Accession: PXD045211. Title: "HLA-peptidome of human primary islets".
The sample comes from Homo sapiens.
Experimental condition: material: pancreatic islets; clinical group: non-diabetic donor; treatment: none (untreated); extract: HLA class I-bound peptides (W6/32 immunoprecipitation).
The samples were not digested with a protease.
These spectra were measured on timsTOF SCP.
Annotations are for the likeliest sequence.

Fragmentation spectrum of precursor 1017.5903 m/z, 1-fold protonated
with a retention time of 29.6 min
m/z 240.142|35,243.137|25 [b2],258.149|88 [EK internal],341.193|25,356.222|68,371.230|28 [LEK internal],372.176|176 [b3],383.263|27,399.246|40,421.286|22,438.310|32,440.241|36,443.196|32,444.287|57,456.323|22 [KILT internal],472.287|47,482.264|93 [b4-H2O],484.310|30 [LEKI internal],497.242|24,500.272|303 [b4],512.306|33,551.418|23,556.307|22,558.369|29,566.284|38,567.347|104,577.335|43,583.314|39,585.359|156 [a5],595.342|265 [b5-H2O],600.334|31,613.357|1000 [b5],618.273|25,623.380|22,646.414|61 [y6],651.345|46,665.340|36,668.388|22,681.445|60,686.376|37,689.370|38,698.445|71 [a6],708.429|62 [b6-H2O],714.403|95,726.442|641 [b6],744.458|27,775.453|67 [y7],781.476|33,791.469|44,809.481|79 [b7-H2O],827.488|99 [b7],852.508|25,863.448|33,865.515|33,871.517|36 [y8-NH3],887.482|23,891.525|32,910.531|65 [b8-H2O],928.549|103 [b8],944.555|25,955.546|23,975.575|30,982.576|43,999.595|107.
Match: ELEKILTTA, secure, 99%
Elemental formula: C45H80N10O16; Monoisotopic mass: 1016.5754 Da; Precursor error: +7.5 ppm; Explained intensity: 68%; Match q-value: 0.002; Protein match: UTP--glucose-1-phosphate uridylyltransferase (UGP2, Q16851)